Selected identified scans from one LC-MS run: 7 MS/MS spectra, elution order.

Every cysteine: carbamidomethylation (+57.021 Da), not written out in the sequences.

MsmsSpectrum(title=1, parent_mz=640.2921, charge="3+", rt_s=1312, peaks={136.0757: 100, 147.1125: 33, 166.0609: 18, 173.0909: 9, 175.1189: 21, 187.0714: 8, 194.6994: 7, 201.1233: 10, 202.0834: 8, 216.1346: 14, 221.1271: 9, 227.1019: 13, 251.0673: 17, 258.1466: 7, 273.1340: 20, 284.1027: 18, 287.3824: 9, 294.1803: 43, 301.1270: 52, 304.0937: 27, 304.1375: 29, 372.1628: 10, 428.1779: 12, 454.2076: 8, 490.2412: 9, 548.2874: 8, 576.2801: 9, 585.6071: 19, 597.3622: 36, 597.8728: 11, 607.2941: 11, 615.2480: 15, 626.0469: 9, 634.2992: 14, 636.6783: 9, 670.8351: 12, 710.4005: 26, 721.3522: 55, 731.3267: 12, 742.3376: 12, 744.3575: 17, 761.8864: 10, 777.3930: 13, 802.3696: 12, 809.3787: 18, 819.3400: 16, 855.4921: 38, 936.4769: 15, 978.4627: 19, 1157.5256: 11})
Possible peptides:
  YHADQFGYSKPNTDFK selected as M+1, probability 90%
Ion assignments: 136.08 Imm-Y | 721.35 y6 | 301.13 b2 | 294.18 y2 | 147.11 y1 | 304.14 y5-17^2+ | 273.13 a2 | 585.61 y15^3+ | 809.38 y14^2+ | 819.34 b7 | 615.25 b5 | 936.48 y8 | 216.13 SK internal | 428.18 PNTD internal | 372.16 b3 | 187.07 AD internal

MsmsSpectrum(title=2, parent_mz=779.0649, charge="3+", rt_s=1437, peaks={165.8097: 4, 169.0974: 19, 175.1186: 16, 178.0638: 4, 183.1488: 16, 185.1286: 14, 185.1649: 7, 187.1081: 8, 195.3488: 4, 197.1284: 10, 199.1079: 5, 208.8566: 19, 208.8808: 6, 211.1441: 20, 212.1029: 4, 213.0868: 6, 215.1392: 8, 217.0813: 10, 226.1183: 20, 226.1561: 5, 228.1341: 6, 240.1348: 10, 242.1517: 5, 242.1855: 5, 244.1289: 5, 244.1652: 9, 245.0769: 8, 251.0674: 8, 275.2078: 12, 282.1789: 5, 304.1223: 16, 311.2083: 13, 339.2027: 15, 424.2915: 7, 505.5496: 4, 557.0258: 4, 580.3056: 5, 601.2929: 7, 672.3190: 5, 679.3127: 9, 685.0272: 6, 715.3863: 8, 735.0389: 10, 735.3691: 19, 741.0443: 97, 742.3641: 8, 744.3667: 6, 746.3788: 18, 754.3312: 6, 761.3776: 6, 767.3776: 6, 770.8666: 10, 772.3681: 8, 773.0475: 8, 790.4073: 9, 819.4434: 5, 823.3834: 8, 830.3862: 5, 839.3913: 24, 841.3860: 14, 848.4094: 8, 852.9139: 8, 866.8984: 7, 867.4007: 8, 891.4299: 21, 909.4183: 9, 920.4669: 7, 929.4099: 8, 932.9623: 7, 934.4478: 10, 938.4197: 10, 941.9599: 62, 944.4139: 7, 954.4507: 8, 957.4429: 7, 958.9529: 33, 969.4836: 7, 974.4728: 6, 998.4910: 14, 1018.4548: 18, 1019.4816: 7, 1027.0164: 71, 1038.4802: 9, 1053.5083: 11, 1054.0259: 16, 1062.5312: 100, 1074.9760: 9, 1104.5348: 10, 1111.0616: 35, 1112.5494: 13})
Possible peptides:
  IPAGLTSDRLCETTSENTLKK selected as M+1, probability 90%
Ion assignments: 1062.53 y19^2+ | 741.04 y20^3+ | 1027.02 y18^2+ | 941.96 y16^2+ | 1111.06 y20^2+ | 891.43 y15^2+ | 226.12 PAG internal | 211.14 b2 | 183.15 a2 | 1054.03 y19-17^2+ | 339.20 b4 | 998.49 y17^2+ | 311.21 a4 | 275.21 y2 | 1053.51 y19-18^2+ | 790.41 y13^2+ | 715.39 y6-17 | 773.05 precursor-17^3+ | 932.96 y16-18^2+ | 819.44 y7 | 282.18 b3 | 242.15 AGL internal

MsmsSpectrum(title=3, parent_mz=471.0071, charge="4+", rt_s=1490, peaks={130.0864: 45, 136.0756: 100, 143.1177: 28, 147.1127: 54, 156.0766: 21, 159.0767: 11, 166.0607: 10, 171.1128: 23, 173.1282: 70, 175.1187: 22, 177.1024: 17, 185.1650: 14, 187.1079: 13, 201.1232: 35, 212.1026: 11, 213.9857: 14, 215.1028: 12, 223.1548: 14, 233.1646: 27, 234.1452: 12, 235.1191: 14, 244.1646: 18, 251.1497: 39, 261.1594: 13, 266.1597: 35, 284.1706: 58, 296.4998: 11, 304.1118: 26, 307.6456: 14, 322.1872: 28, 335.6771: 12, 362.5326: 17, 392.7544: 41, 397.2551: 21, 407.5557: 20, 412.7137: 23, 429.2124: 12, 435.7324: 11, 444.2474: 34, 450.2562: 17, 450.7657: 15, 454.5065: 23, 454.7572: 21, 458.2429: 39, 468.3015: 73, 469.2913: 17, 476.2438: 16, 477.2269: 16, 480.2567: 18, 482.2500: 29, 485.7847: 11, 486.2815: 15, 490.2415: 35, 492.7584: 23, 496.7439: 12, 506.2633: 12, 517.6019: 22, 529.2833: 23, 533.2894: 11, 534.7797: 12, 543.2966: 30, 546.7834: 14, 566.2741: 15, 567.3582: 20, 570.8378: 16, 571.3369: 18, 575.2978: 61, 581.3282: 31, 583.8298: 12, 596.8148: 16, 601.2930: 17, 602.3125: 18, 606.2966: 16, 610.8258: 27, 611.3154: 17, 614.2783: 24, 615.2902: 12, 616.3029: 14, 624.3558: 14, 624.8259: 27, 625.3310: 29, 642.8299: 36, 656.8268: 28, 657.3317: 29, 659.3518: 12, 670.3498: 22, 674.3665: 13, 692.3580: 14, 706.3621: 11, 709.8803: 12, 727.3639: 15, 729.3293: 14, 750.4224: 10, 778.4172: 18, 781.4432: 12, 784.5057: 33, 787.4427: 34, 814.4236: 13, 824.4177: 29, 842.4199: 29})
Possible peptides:
  M[+15.9949]ERPAQLHLGYVALHK selected as M+2, probability 90%
  MERP[+15.9949]AQLHLGYVALHK selected as M+2, probability 5%
The site of the modification is ambiguous.
Ion assignments for the first candidate: 136.08 Imm-Y | 575.30 b10^2+ | 284.17 y2 | 147.11 y1 | 130.09 y1-17 | 266.16 y2-18 | 490.24 b8^2+ | 787.44 y7 | 842.42 b7 | 824.42 b7-18 | 657.33 b11^2+ isotope | 656.83 b11^2+ | 322.19 ALH internal | 454.51 precursor-64^4+ | 412.71 b7-18^2+ | 454.76 precursor-64^4+ isotope | 397.26 y3 | 567.36 y5 | 778.42 b7-64 | 450.77 y8^2+ | 729.33 b6 | 546.78 b9^2+ | 814.42 a7 | 706.36 b12^2+

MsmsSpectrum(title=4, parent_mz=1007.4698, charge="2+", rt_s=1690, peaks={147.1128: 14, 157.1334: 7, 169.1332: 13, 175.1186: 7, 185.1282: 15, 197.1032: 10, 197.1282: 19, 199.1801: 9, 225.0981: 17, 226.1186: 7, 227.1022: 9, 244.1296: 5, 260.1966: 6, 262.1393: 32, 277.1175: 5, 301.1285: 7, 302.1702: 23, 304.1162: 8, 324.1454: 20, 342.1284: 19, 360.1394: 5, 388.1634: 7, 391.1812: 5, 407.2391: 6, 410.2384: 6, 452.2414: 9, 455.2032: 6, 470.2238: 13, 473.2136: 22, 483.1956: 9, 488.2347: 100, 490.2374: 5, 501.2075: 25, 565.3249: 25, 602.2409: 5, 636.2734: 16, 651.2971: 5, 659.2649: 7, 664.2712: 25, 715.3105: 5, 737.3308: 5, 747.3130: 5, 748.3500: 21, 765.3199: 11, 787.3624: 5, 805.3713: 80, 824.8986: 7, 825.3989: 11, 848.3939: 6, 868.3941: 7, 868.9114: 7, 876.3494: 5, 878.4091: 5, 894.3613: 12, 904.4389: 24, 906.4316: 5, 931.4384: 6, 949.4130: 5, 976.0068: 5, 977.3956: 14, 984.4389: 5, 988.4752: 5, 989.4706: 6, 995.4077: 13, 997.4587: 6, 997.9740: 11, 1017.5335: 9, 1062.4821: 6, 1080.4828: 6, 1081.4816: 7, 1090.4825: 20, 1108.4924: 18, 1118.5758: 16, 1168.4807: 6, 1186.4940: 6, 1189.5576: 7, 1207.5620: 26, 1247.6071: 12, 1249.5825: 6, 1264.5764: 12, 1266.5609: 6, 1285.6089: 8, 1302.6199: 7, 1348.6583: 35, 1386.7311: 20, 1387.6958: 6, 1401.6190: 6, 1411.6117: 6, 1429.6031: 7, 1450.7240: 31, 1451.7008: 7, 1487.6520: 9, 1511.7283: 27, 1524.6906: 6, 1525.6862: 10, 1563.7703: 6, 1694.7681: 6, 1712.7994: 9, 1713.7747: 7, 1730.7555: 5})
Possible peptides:
  FESHYTETLVGPYPEDK selected as M+2, probability 99%
Ion assignments: 488.23 y4 | 805.37 y7 | 1348.66 y12 | 262.14 y2 | 1511.73 y13 | 1207.56 b10 | 501.21 b4 | 664.27 b5 | 904.44 y8 | 473.21 a4 | 748.35 y6 | 1090.48 b9-18 | 342.13 PED internal | 1108.49 b9 | 225.10 SH internal | 1118.58 y10 | 636.27 a5 | 977.40 b8-18 | 147.11 y1 | 470.22 y4-18 | 995.41 b8 | 1247.61 y11 | 894.36 b7 | 1264.58 b11 | 765.32 b6 | 825.40 y14^2+ isotope | 1525.69 b13 isotope | 197.10 SH-28 internal | 227.10 PE internal | 483.20 b4-18 | 388.16 SHY internal | 824.90 y14^2+ | 1189.56 b10-18 | 301.13 HY internal | 1524.69 b13 | 997.46 precursor-18^2+ | 787.36 y7-18 | 277.12 b2 | 244.13 y2-18 | 876.35 b7-18 | 747.31 b6-18 | 391.18 y3 | 651.30 y5 | 602.24 PYPED internal

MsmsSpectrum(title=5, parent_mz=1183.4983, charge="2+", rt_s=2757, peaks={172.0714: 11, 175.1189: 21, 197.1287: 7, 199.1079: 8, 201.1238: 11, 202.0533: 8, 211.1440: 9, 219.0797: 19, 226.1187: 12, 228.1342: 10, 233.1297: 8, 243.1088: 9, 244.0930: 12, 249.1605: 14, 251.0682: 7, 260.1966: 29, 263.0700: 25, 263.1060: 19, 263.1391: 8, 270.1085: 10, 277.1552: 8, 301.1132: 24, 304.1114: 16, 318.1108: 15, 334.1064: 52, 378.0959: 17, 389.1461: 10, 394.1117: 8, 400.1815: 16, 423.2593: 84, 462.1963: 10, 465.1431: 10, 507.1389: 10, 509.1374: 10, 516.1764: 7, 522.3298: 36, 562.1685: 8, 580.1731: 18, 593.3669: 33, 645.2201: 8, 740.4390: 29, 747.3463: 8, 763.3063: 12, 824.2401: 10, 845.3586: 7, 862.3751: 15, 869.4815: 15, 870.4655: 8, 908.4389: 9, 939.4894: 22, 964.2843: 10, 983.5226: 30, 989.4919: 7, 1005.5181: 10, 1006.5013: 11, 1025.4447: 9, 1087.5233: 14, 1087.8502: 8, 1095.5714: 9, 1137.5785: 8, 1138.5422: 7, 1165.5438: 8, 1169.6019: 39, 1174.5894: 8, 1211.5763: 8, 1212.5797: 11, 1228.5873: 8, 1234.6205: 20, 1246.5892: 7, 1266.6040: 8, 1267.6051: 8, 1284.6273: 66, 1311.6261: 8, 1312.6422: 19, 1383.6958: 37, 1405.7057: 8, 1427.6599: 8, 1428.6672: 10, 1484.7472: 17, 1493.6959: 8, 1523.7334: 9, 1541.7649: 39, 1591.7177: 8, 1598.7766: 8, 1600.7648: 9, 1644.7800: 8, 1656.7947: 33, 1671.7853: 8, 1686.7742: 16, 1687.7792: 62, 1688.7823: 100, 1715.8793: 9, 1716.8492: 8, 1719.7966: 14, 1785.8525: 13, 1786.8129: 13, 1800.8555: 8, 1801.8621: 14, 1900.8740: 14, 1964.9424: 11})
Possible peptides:
  AM[+15.9949]DMDEDGTVDWNEFAVYLK selected as M+1, probability 98%
Ion assignments: 423.26 y3 | 1284.63 y10 | 334.11 b3 | 1169.60 y9 | 1541.76 y13 | 1383.70 y11 | 522.33 y4 | 593.37 y5 | 1656.79 y14 | 983.52 y8 | 260.20 y2 | 740.44 y6 | 263.07 M[+15.9949]D internal | 219.08 b2 | 580.17 b5 | 1484.75 y12 | 869.48 y7 | 1900.87 y16 | 249.16 YL-28 internal | 1785.85 y15 | 244.09 NE internal | 201.12 TV internal | 270.11 b3-64 | 509.14 M[+15.9949]DMD internal | 465.14 b4 | 462.20 NEFA internal | 824.24 b7 | 1523.73 y13-18 | 263.14 VY internal | 645.22 b6-64 | 277.16 YL internal | 1267.61 y10-17 | 562.17 b5-18 | 1266.60 y10-18 | 394.11 M[+15.9949]DM internal | 516.18 b5-64

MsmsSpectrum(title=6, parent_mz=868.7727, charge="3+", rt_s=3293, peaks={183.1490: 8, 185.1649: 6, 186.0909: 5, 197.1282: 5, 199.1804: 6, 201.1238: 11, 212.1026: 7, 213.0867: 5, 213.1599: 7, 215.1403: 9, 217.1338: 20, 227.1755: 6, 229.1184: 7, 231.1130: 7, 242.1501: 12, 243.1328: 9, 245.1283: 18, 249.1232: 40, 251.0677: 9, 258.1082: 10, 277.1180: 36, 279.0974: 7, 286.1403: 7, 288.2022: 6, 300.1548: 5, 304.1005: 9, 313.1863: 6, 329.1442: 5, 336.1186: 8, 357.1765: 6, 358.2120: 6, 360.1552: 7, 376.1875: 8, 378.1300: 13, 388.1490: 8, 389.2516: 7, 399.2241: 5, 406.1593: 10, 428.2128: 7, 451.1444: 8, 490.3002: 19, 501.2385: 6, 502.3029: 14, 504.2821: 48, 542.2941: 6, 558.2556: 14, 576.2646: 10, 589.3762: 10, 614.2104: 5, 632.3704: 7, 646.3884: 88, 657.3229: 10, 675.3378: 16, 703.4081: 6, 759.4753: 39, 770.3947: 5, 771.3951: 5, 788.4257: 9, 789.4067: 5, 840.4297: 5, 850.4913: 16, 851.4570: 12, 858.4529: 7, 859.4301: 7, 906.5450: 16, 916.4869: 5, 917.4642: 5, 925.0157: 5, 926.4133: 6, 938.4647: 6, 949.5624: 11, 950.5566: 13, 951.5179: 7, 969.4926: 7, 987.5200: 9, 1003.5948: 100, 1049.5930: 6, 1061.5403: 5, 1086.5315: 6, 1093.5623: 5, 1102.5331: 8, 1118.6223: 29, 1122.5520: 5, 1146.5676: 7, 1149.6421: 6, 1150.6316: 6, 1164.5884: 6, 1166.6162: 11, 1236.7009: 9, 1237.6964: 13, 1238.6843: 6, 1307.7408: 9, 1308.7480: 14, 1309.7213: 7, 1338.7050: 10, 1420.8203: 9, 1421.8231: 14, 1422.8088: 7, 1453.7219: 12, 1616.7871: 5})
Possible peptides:
  EFELGVLQAYDGYDPFLGVTTLR selected as M+1, probability 99%
Ion assignments: 1003.59 y9 | 646.39 y6 | 249.12 a2 | 759.48 y7 | 277.12 b2 | 1118.62 y10 | 217.13 PF-28 internal | 490.30 y4 | 245.13 PF internal | 675.34 b6 | 906.55 y8 | 558.26 b5-18 | 502.30 y9^2+ | 242.15 LQ internal | 1453.72 y13 | 201.12 VT internal | 406.16 b3 | 576.26 b5 | 589.38 y5 | 657.32 b6-18 | 1338.71 y12 | 243.13 EL internal | 788.43 b7 | 215.14 TL internal | 987.52 b9 | 451.14 DGYD internal | 388.15 b3-18 | 336.12 YDG internal | 360.16 DPF internal | 389.25 y3 | 213.16 VL internal | 279.10 YD internal | 969.49 b9-18 | 288.20 y2 | 358.21 PFL internal | 501.24 b4-18 | 185.16 VL-28 internal | 313.19 LQA internal | 1616.79 y14 | 916.49 b8 | 399.22 ELGV internal | 771.40 b7-18 isotope | 197.13 TL-18 internal | 213.09 DP internal | 770.39 b7-18 | 300.15 ELG internal

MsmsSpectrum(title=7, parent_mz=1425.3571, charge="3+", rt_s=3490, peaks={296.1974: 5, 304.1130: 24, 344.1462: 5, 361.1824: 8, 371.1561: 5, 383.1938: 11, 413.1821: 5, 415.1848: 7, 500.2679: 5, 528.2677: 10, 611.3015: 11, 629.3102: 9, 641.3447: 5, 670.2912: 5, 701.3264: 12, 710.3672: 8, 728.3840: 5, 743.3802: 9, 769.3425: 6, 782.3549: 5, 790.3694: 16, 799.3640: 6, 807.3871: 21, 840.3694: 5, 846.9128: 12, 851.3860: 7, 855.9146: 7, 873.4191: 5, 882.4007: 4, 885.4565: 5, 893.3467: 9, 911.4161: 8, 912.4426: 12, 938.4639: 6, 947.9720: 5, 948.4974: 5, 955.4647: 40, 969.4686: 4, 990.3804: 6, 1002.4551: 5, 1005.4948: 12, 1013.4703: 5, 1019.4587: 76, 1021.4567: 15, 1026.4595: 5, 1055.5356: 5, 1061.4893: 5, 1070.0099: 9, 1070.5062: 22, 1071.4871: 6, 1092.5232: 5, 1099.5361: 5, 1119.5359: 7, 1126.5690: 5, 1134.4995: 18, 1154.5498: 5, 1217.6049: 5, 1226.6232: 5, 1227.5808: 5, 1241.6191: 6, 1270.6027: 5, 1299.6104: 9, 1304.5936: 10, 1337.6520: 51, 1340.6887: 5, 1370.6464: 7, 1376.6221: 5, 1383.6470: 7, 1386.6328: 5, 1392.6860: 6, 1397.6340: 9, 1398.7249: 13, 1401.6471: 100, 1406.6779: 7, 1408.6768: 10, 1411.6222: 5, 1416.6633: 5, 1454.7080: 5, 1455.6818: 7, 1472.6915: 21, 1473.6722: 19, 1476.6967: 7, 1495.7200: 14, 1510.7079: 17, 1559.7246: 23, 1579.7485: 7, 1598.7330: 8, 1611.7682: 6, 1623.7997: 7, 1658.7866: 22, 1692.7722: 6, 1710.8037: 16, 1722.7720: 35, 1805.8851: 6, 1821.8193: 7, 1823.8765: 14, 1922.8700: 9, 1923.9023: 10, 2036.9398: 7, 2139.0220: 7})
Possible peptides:
  VLYDYDAADKNELSLLADEVITVYSAPGLDPDWM[+15.9949]IGER selected as M+1, probability 85%
  VLYDYDAADKNELSLLADEVITVYSAPGLDPDW[+15.9949]MIGER selected as M+1, probability 10%
The site of the modification is ambiguous.
Ion assignments for the first candidate: 1401.65 y12 | 1019.46 y8 | 1337.65 y12-64 | 955.46 y8-64 | 1722.77 y15 | 1559.72 y14 | 1658.79 y15-64 | 1070.51 b19^2+ isotope | 807.39 y6 | 1472.69 y13 | 1134.50 y9 | 1510.71 b13 | 790.37 y6-17 | 1710.80 b15 | 1495.72 y14-64 | 1823.88 b16 | 912.44 b16^2+ | 1005.49 b18^2+ | 846.91 b15-18^2+ | 701.33 y12^2+ | 383.19 PGLD internal | 1408.68 y13-64 | 1304.59 y11 | 743.38 y6-64 | 1070.01 b19^2+ | 1397.63 b12 | 1922.87 y17 | 361.18 y3 | 911.42 b8 | 1455.68 y13-17 | 1119.54 b20^2+ | 1821.82 y16 | 1383.65 y12-18 | 415.18 ADEV internal | 855.91 b15^2+ | 1476.70 b27-17^2+ | 2139.02 b19 | 1579.75 b14-18 | 1805.89 b16-18 | 769.34 b6 | 799.36 b14^2+ | 1392.69 b25-17^2+ | 1026.46 b9 | 1217.60 b22-18^2+ | 840.37 b7 | 1154.55 b10 | 947.97 b17^2+ | 344.15 DEV internal | 1061.49 b19-17^2+ | 1226.62 b22^2+

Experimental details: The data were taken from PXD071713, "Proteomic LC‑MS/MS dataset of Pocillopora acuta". The material is from Pocillopora acuta. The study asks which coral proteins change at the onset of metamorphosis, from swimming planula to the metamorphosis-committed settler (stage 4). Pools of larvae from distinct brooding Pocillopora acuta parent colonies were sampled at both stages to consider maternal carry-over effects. Pools of 10 larvae extracted with TFA and neutralised with Tris, reduced (TCEP), alkylated (chloroacetamide), trypsin-digested and C18-desalted. NanoLC on CSH C18 with a 45 min gradient, Q Exactive HF, positive ESI, Top20 DDA. Experimental condition: material: whole larvae (pool of 10); time: stage 4 settler. Digestion of the proteins employed trypsin. Setup: Q Exactive HF, HCD.